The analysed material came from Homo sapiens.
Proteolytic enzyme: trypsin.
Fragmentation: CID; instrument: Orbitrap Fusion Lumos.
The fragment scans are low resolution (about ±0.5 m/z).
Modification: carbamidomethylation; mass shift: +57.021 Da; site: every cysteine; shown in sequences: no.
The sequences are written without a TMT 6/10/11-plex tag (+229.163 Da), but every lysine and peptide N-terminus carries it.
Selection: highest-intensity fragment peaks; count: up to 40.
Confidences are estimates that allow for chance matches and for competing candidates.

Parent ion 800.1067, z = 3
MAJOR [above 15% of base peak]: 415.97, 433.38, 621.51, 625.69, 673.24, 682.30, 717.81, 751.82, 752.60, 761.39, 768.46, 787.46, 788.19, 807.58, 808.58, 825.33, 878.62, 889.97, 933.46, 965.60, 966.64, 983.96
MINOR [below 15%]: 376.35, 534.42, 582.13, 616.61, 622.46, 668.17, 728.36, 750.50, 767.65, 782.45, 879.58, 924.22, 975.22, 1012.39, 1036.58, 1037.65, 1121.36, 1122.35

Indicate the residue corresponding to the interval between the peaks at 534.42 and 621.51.
That is a gap of 87.09, so it matches serine (S) (residue mass 87.03).

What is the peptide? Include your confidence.
#1 KQDSSSASLASAGESTGK | 0.99

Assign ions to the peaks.
y1 at 376.35 | y2 at 433.38 | y3 at 534.42 | y4 at 621.51 | y5 at 750.50 | y6 at 807.58 | y7 at 878.62 | y8 at 965.60 | y9 at 1036.58 | b3++ at 415.97 | b7++ at 582.13 | b8++ at 625.69 | b9++ at 682.30 | b10++ at 717.81 | b11++ at 761.39 | b13++ at 825.33 | b14++ at 889.97 | b15++ at 933.46 | b16++ at 983.96 | b17++ at 1012.39 | b15-H2O++ at 924.22 | y4 13C at 622.46 | y7 13C at 879.58 | y8 13C at 966.64

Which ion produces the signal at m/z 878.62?
mz=878.62; ion=y7; description=the last 7 residues (AGESTGK), charge 1+

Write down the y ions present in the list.
y1, y2, y3, y4, y5, y6, y7, y8 and y9.

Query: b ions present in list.
b3, b7, b8, b9, b10, b11, b13, b14, b15, b16 and b17.

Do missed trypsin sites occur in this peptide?
Cleavage did not occur after K1; the total is 1.